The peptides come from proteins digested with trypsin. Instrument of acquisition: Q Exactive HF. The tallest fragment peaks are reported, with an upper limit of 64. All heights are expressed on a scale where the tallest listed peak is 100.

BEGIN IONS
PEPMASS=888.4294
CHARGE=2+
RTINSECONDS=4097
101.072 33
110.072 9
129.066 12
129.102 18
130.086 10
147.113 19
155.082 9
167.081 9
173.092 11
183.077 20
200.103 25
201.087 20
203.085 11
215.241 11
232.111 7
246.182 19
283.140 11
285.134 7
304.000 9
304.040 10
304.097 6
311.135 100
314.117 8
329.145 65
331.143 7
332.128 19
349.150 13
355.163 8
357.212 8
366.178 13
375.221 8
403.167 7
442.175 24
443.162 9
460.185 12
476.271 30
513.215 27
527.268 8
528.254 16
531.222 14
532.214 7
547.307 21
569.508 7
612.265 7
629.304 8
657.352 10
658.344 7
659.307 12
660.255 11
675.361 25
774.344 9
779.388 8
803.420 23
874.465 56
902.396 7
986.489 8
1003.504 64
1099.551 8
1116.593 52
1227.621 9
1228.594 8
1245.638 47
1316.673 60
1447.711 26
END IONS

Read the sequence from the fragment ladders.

Precursor: m/z 888.4294; charge: 2+; neutral mass: 1774.844 Da.

Here is the y series, read from the C-terminus and starting from water plus a proton (19.018):
y1 147.113: +128.095 = K
y2 246.182: +99.069 = V
y3 375.221: +129.039 = E
y4 476.271: +101.050 = T
y5 547.307: +71.036 = A
y6 675.361: +128.054 = Q
y7 803.420: +128.059 = Q
y8 874.465: +71.045 = A
y9 1003.504: +129.039 = E
y10 1116.593: +113.089 = L/I
y11 1245.638: +129.045 = E
y12 1316.673: +71.035 = A
y13 1447.711: +131.038 = M
The gap from the last y ion to the whole peptide (MH+) is 328.14, which corresponds to a gap of unknown composition

b ladder from the N-terminus, baseline proton = 1.007:
b2 201.087: +200.080 = a gap that may be A + E (this step gives no order)
b3 329.145: +128.058 = Q
b4 460.185: +131.040 = M
b5 531.222: +71.037 = A
b6 660.255: +129.033 = E
b8 902.396: +242.141 = a gap that may be E + L/I, or K + N (this step gives no order)

Together the steps give {200.080}QMAELEAQQATEVK, with each open stretch written as its mass. Any L could be I.

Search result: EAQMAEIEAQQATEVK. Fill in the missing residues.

200.080 = EA (calculated 200.080)
The whole peptide comes to 1774.841 Da, against 1774.844 measured.

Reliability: 0.99
Peak labels: 101.07 -> imm(Q), 129.10 -> y_1-H2O+, 130.09 -> y_1-NH3+, 147.11 -> y_1+, 173.09 -> a_2+, 183.08 -> b_2-H2O+, 200.10 -> int AQ, 201.09 -> b_2+, 203.09 -> int MA, 246.18 -> y_2+, 311.14 -> b_3-H2O+, 314.12 -> int MAE-H2O, 329.15 -> b_3+, 331.14 -> int AQM, 332.13 -> int MAE, 357.21 -> y_3-H2O+, 375.22 -> y_3+, 442.18 -> b_4-H2O+, 443.16 -> b_4-NH3+, 460.19 -> b_4+, 476.27 -> y_4+, 513.22 -> b_5-H2O+, 531.22 -> b_5+, 547.31 -> y_5+, 657.35 -> y_6-H2O+, 658.34 -> y_6-NH3+, 660.26 -> b_6+, 675.36 -> y_6+, 779.39 -> y_14-H2O++, 803.42 -> y_7+, 874.47 -> y_8+, 902.40 -> b_8+, 986.49 -> y_9-NH3+, 1003.50 -> y_9+, 1099.55 -> y_10-NH3+, 1116.59 -> y_10+, 1227.62 -> y_11-H2O+, 1228.59 -> y_11-NH3+, 1245.64 -> y_11+, 1316.67 -> y_12+, 1447.71 -> y_13+